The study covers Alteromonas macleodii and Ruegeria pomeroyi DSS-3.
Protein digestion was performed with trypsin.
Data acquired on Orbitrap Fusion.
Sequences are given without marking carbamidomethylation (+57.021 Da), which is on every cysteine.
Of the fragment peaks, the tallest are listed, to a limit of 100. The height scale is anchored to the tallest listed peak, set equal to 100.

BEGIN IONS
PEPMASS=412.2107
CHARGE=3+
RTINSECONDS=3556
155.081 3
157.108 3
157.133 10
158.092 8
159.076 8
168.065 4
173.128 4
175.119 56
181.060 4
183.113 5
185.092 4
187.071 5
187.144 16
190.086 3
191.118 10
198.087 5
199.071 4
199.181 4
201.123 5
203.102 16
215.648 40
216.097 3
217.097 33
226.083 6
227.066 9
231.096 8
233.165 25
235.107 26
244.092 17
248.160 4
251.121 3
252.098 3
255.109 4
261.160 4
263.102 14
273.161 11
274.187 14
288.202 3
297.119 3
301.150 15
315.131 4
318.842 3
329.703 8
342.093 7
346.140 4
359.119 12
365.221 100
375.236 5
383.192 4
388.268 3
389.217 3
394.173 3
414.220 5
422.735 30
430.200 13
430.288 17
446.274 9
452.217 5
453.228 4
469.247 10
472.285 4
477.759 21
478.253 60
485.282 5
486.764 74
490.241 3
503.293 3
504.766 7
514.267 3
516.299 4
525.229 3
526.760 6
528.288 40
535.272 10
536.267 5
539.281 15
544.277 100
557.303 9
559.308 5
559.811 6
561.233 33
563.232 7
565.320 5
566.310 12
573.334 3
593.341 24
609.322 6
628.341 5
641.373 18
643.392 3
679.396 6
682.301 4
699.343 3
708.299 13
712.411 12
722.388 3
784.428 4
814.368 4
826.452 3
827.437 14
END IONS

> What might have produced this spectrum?
FDQDAIDRVR
Estimated probability: 99%

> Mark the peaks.
mz,ion
157.108,y1-H2O+
158.092,y1-NH3+
159.076,int(DA-CO)
175.119,y1+
187.071,int(DA)
215.648,y3++
216.097,int(DQ-CO)
235.107,a2+
244.092,int(DQ)
263.102,b2+
273.161,y4++
274.187,y2+
315.131,int(QDA)
329.703,y5++
359.119,int(DQD)
365.221,y6++
414.220,y7-NH3++
422.735,y7++
430.288,y3+
477.759,y8-H2O++
478.253,y8-NH3++
486.764,y8++
528.288,y4-NH3+
535.272,y9-H2O++
544.277,y9++
641.373,y5-NH3+
712.411,y6-NH3+
826.452,y7-H2O+
827.437,y7-NH3+

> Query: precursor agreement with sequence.
A theoretical m/z of 412.2107 puts the error at +0.1 ppm.